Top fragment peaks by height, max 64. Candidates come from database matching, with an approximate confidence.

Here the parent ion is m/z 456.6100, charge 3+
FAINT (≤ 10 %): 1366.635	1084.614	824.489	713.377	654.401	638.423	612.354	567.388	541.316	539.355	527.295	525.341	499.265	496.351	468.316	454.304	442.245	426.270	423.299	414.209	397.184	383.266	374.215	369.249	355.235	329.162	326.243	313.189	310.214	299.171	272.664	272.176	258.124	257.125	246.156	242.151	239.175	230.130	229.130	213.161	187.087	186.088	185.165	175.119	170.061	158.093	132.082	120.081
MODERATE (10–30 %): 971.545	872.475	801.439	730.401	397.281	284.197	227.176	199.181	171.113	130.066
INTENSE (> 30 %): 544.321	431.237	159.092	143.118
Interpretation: AVILVAAWLGQAR 0.99
Formula: C64H106N18O15; Matched intensity: 86%; Bonds covered: 11 of 12; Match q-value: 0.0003; Protein: Pantothenate synthetase (panC, A0AB37VJW8); Residues: 261-273; Protein's organism: Enterobacter cloacae; Observed mass: 1366.808 Da; Stretches of unproven order: A1-V2
Peak annotations:
175.119,y1
246.156,y2
374.215,y3
431.237,y4
544.321,y5
272.664,y5^2
730.401,y6
801.439,y7
872.475,y8
971.545,y9
171.113,b2
284.197,b3
397.281,b4
496.351,b5
567.388,b6
638.423,b7
158.093,y1-NH3
229.130,y2-NH3
414.209,y4-NH3
527.295,y5-NH3
713.377,y6-NH3
143.118,a2
185.165,int VI-CO
186.088,int GQ
199.181,int IL-CO
213.161,int VI
227.176,int IL
230.130,int AW-CO
242.151,int VAA
257.125,int GQA
258.124,int AW
299.171,int LGQ
326.243,int VIL
329.162,int AAW
355.235,int LVAA
442.245,int AAWL
159.092,imm W

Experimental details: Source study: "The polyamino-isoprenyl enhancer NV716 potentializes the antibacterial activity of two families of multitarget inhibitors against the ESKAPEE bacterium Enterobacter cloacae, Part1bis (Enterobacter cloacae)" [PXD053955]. Taxon: Enterobacter cloacae. Proteolysis: trypsin. Analysis was carried out on Q Exactive Plus. Peaks come from MaxQuant's processed lists, in which most multiply charged fragments are given as 1+.